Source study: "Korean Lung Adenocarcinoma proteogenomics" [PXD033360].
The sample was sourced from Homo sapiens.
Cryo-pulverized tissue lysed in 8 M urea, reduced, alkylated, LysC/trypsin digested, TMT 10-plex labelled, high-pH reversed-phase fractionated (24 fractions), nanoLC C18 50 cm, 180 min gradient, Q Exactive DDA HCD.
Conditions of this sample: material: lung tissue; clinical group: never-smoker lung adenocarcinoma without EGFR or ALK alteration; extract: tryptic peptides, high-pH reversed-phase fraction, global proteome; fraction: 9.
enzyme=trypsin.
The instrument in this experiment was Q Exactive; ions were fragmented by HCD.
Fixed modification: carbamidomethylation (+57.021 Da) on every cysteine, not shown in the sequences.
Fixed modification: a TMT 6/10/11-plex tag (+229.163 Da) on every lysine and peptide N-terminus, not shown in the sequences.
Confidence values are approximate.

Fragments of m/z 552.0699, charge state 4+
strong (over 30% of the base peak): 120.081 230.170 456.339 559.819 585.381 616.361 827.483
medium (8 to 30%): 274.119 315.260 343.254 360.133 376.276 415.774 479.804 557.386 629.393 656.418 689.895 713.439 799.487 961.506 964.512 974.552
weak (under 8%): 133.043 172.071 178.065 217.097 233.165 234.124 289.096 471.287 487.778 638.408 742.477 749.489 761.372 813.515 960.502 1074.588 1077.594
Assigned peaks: 376.276: y1 +K, 415.774: y5++, 479.804: y6++ +Q, 559.819: y7++ +C, 616.361: y8++ +I, 689.895: y9++ +F, 343.254: b1 +L, 456.339: b2 +L, 585.381: b3 +E, 656.418: b4 +A, 713.439: b5 +G, 827.483: b6 +N, 974.552: b7 +F, 629.393: y3-NH3, 742.477: y4-NH3, 813.515: y5-NH3, 471.287: y6-NH3++, 638.408: b4-H2O, 315.260: a1, 557.386: a3, 799.487: a6, 172.071: GN internal, 289.096: CQ internal, 360.133: CQA internal, 120.081: immonium F, 133.043: immonium C(cam), 230.170: intact tag
Putative peptide: LLEAGNFICQALNRK, probability 0.99
Elemental formula: C92[13C]8H167N25[15N]2O26S
Calculated monoisotopic mass: 2204.2505 Da
Error: -0.0 ppm
Intensity explained: 87%
Protein's organism: Homo sapiens
Order not shown by the fragments: A11-R14